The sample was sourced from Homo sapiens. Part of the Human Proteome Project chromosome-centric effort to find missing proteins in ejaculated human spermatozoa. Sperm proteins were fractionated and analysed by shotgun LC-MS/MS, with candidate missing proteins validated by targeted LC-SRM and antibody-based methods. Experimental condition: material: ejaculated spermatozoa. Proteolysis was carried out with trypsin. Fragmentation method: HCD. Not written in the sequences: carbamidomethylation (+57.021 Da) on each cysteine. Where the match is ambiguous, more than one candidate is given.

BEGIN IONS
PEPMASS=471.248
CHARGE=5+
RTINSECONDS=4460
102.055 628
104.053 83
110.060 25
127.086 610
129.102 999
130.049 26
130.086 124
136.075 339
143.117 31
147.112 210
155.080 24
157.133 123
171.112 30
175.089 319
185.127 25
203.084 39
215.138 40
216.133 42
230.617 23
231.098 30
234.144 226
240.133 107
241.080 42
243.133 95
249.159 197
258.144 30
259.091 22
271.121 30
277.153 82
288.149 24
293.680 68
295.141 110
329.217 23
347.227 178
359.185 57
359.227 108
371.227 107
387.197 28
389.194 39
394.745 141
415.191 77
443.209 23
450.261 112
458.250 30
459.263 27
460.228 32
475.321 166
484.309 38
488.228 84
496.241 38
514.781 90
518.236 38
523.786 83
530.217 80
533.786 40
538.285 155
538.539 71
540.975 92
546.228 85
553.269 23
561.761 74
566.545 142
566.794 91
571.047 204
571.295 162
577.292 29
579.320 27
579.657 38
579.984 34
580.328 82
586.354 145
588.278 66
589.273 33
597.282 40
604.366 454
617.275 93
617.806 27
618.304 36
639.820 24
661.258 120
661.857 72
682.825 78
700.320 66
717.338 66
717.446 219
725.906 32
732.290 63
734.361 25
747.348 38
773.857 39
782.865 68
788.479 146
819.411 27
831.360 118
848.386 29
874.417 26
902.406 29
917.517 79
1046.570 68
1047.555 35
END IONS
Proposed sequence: AMREEN(+0.98)GLKYIEEAIEKLSK - high, 99%
PTMs: deamidation on N6 | Monoisotopic mass: 2351.2043 Da | Intensity explained: 73% | Backbone bonds with an ion: 17 of 19 | Protein: Glutamine synthetase (GLUL, P15104) | Order taken from the database: A1-M2, G7-L8
Assignments:
102.055 → immonium E
104.053 → immonium M
129.102 → y1-H2O
130.086 → y1-NH3
136.075 → immonium Y
143.117 → internal-GL-CO
147.112 → y1
157.133 → internal-AI-CO
171.112 → internal-GL
175.089 → a2
185.127 → internal-AI
203.084 → b2
215.138 → internal-IE-CO
216.133 → y2-H2O
231.098 → internal-EE-CO
234.144 → y2
240.133 → internal-EK-H2O
241.080 → internal-EE-H2O
243.133 → internal-IE
249.159 → internal-YI-CO
258.144 → internal-EK
259.091 → internal-EE
277.153 → internal-YI
288.149 → internal-MR
293.680 → y5-H2O 2+
329.217 → y3-H2O
347.227 → y3
359.185 → b3
359.227 → y6 2+
371.227 → internal-IEK
394.745 → y7 2+
415.191 → internal-REE
443.209 → internal-IEEA
450.261 → y8-H2O 2+
459.263 → y8 2+
460.228 → a4
475.321 → y4
484.309 → internal-IEKL
488.228 → b4
514.781 → y9-H2O 2+
523.786 → y9 2+
530.217 → internal-REEN(+0.98)
540.975 → y14 3+
546.228 → internal-MREE
579.320 → y15 3+
579.657 → y15 3+ iso1
580.328 → y10 2+
586.354 → y5-H2O
588.278 → b10-H2O 2+
589.273 → a5
597.282 → b10 2+
604.366 → y5
617.275 → b5
661.857 → y11 2+
717.446 → y6
725.906 → y12 2+
732.290 → b6
773.857 → b13-H2O 2+
782.865 → b13 2+
788.479 → y7
902.406 → b8
917.517 → y8
1046.570 → y9